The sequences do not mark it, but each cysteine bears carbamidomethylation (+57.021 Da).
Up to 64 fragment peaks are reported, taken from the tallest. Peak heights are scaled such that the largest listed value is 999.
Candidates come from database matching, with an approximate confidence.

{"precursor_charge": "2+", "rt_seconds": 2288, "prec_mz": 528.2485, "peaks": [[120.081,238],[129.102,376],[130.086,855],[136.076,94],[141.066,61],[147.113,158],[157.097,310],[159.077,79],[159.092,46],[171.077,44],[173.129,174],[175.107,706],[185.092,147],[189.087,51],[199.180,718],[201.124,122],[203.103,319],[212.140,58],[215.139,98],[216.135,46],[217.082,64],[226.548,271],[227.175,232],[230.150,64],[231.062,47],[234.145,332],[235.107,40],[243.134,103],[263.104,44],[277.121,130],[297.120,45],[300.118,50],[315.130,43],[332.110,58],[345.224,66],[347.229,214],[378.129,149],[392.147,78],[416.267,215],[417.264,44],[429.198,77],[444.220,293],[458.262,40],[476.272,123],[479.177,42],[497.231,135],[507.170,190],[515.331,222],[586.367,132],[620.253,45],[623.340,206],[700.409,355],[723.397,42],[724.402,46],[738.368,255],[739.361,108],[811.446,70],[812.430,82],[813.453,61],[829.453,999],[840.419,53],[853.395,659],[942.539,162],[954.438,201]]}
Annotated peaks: y1-NH3 130.086, a2 175.107, y7 853.395, y1-H2O 129.102, y2 234.145, b2 203.103, y6 738.368, imm F 120.081, y3 347.229, y5 623.340, y8 954.438, int DDFE 507.170, y1 147.113, int DDF 378.129, b2-H2O 185.092, y4 476.272, int DFE 392.147, int TDD 332.110, b3-H2O 300.118, y2-H2O 216.135, int TDDF 479.177, y4-H2O 458.262
Candidate: TTDDFELSK (75%); else TTDDFEISK (25%)
The sequence fits with Ile and with Leu.
Observed mass: 1054.482 Da

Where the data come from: Derived from Fervidobacterium pennivorans DSM 9078. Conditions of this sample: strain: DSM 9078; genome: CP003260. Proteins were cut into peptides with trypsin. Instrument | Orbitrap Exploris 480.